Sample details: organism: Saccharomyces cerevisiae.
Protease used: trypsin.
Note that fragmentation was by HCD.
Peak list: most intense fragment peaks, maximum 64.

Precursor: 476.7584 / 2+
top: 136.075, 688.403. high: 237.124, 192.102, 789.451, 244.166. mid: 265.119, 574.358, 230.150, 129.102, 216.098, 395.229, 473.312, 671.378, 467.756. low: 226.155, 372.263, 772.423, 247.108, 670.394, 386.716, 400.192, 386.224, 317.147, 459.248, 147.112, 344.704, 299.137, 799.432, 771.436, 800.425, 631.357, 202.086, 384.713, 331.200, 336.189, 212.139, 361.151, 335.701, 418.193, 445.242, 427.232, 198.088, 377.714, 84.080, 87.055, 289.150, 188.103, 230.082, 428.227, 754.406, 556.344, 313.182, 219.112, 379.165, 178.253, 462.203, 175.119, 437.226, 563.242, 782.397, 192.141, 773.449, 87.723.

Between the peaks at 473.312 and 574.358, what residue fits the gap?
The separation is 101.046, consistent with threonine (T) at residue mass 101.048.

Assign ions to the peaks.
147.112 y(1) +K
244.166 y(2) +P
372.263 y(3) +K
473.312 y(4) +T
574.358 y(5) +T
688.403 y(6) +N
344.704 y(6)++
789.451 y(7) +T
395.229 y(7)++
265.119 b(2) +YT
379.165 b(3) +N
129.102 y(1)-H2O
226.155 y(2)-H2O
556.344 y(5)-H2O
670.394 y(6)-H2O
671.378 y(6)-NH3
335.701 y(6)-H2O++
336.189 y(6)-NH3++
771.436 y(7)-H2O
772.423 y(7)-NH3
386.224 y(7)-H2O++
386.716 y(7)-NH3++
247.108 b(2)-H2O
361.151 b(3)-H2O
462.203 b(4)-H2O
563.242 b(5)-H2O
237.124 a(2)
467.756 p-H2O++
188.103 int(TN-CO)
198.088 int(TN-H2O)
212.139 int(TK-H2O)
216.098 int(TN)
230.150 int(TK)
299.137 int(TNT-H2O)
317.147 int(TNT)
331.200 int(TTK)
418.193 int(TNTT)
445.242 int(NTTK)
84.080 imm(K-NH3)
87.055 imm(N)
136.075 imm(Y)

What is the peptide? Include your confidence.
1) YTNTTKPK 0.99